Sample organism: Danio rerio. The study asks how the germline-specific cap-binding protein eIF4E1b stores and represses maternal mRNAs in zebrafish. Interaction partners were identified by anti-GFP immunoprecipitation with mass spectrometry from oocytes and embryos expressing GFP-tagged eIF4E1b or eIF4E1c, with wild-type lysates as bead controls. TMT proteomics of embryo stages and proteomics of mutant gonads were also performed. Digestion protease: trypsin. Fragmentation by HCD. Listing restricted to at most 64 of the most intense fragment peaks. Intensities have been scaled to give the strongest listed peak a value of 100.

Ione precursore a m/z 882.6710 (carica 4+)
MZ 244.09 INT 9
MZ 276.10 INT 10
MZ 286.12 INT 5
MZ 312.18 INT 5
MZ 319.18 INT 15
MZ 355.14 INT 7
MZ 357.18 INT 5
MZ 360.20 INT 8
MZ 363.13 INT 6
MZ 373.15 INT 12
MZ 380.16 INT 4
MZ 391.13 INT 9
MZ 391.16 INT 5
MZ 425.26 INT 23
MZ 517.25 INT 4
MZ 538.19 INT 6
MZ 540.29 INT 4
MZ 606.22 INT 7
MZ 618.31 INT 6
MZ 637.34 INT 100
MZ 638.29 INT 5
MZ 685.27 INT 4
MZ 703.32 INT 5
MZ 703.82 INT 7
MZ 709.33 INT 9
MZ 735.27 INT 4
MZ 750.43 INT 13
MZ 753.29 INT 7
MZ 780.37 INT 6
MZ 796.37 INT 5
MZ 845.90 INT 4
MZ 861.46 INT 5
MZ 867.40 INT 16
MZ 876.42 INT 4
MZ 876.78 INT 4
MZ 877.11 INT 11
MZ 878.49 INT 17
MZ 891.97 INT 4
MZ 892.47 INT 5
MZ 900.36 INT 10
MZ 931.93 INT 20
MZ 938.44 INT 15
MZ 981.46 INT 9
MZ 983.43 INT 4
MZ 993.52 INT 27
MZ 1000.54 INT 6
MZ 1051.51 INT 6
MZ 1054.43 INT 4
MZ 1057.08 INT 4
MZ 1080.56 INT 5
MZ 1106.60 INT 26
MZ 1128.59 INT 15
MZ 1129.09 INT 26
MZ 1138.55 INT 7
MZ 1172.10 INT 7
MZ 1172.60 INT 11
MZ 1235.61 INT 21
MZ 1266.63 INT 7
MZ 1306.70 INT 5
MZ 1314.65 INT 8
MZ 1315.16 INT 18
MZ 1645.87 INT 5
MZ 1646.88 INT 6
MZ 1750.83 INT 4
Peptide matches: {"SQM[Oxidation]QDFFPGMSPATGFHGGPQTVLDQIPDLHR": 0.99}
PTMs: oxidation on M3
Precursor error: +4.3 ppm
Explained intensity: 68%
Cleavages seen: 18 of 31
From protein: Eukaryotic translation initiation factor 4E transporter isoform X1 (eif4enif1, A0AC58JRD3)
Measured neutral mass: 3526.655 Da
Residues the ladder does not order: S1-M3, Q4-D5, P8-G9, P12-F16, G18-Q21, T22-V23, H31-R32
Fragment ions:
MZ 244.09 INT 9 = internal-QD
MZ 276.10 INT 10 = internal-QM[Oxidation]
MZ 286.12 INT 5 = internal-PGM
MZ 312.18 INT 5 = y2
MZ 319.18 INT 15 = y5^2
MZ 355.14 INT 7 = unknown
MZ 357.18 INT 5 = internal-LDQ
MZ 360.20 INT 8 = unknown
MZ 363.13 INT 6 = b3
MZ 373.15 INT 12 = internal-PGMS
MZ 380.16 INT 4 = unknown
MZ 391.13 INT 9 = internal-M[Oxidation]QD
MZ 391.16 INT 5 = internal-QDF
MZ 425.26 INT 23 = y3
MZ 517.25 INT 4 = unknown
MZ 538.19 INT 6 = internal-M[Oxidation]QDF
MZ 540.29 INT 4 = y4
MZ 606.22 INT 7 = b5
MZ 618.31 INT 6 = unknown
MZ 637.34 INT 100 = y5
MZ 638.29 INT 5 = unknown
MZ 685.27 INT 4 = unknown
MZ 703.32 INT 5 = unknown
MZ 703.82 INT 7 = unknown
MZ 709.33 INT 9 = unknown
MZ 735.27 INT 4 = b6-H2O
MZ 750.43 INT 13 = y6
MZ 753.29 INT 7 = b6
MZ 780.37 INT 6 = unknown
MZ 796.37 INT 5 = unknown
MZ 845.90 INT 4 = unknown
MZ 861.46 INT 5 = y7-NH3
MZ 867.40 INT 16 = unknown
MZ 876.42 INT 4 = unknown
MZ 876.78 INT 4 = y25^3
MZ 877.11 INT 11 = unknown
MZ 878.49 INT 17 = y7
MZ 891.97 INT 4 = y16^2
MZ 892.47 INT 5 = y16^2+i
MZ 900.36 INT 10 = b7
MZ 931.93 INT 20 = unknown
MZ 938.44 INT 15 = unknown
MZ 981.46 INT 9 = unknown
MZ 983.43 INT 4 = unknown
MZ 993.52 INT 27 = y8
MZ 1000.54 INT 6 = unknown
MZ 1051.51 INT 6 = unknown
MZ 1054.43 INT 4 = b9
MZ 1057.08 INT 4 = unknown
MZ 1080.56 INT 5 = unknown
MZ 1106.60 INT 26 = y9
MZ 1128.59 INT 15 = y21^2
MZ 1129.09 INT 26 = y21^2+i
MZ 1138.55 INT 7 = unknown
MZ 1172.10 INT 7 = y22^2
MZ 1172.60 INT 11 = y22^2+i
MZ 1235.61 INT 21 = unknown
MZ 1266.63 INT 7 = unknown
MZ 1306.70 INT 5 = y11
MZ 1314.65 INT 8 = y25^2
MZ 1315.16 INT 18 = y25^2+i
MZ 1645.87 INT 5 = y15
MZ 1646.88 INT 6 = y15+i
MZ 1750.83 INT 4 = unknown